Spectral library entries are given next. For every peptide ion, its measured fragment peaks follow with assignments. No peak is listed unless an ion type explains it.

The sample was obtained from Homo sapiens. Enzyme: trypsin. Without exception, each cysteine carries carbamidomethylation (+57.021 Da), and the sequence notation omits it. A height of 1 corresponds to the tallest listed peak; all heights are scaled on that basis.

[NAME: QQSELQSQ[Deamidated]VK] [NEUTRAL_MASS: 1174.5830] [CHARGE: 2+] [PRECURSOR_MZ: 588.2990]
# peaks
> 129.102|0.805 <y1-H2O>
> 130.087|0.296 <y1-NH3>
> 147.113|0.709 <y1>
> 239.114|0.192 <b2-H2O>
> 240.098|0.580 <b2-NH3>
> 246.182|0.397 <y2>
> 257.125|0.166 <b2>
> 327.131|0.245 <b3-NH3>
> 462.256|0.612 <y4>
> 573.287|0.231 <y5-NH3>
> 590.313|0.440 <y5>
> 696.332|0.197 <b6-H2O>
> 703.399|0.687 <y6>
> 912.412|0.334 <b8-H2O>
> 919.472|1.000 <y8>
Confidence: 98%